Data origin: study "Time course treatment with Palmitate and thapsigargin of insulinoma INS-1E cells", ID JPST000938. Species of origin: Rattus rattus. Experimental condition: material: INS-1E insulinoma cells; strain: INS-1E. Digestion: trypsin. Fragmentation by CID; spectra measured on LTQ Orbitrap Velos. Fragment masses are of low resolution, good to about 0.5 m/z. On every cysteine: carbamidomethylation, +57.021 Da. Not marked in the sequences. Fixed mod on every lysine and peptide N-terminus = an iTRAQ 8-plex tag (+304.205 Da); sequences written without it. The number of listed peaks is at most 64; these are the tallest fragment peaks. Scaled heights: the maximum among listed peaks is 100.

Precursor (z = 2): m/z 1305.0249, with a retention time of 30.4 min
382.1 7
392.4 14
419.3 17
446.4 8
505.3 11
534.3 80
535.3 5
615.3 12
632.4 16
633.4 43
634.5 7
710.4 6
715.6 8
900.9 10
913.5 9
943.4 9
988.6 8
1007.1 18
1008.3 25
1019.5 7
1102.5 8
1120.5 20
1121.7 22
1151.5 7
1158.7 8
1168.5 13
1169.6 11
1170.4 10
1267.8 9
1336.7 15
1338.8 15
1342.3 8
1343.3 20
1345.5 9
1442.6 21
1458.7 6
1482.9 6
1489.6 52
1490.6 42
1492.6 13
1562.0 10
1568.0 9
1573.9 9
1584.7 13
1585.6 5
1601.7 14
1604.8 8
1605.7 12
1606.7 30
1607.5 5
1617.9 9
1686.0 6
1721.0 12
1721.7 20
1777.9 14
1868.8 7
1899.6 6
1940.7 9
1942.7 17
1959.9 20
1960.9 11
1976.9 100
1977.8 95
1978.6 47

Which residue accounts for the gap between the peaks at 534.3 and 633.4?
A gap of 99.1 fits valine (V), residue mass 99.1.

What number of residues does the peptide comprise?
Its length is 19 residues.

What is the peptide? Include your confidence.
NDVPCDDFSSCPSNNTCCR
Est. probability: 99%

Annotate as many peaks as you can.
419.3 b1 | 534.3 b2 | 535.3 b2 iso1 | 615.3 b3-H2O | 633.4 b3 | 634.5 b3 iso1 | 710.4 y5 | 1008.3 y8 | 1102.5 b7-H2O | 1120.5 b7 | 1151.5 y9-NH3 | 1168.5 y9 | 1169.6 y9 iso1 | 1489.6 y12 | 1490.6 y12 iso1 | 1584.7 b11-NH3 | 1585.6 b11-NH3 iso1 | 1601.7 b11 | 1604.8 y13 | 1976.9 y16 | 1977.8 y16 iso1

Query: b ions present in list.
b1, b2, b3, b7 and b11.

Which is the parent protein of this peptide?
Progranulin (Grn, P23785, Rattus norvegicus), residues 359 to 377.

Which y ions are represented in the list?
y5, y8, y9, y12, y13 and y16.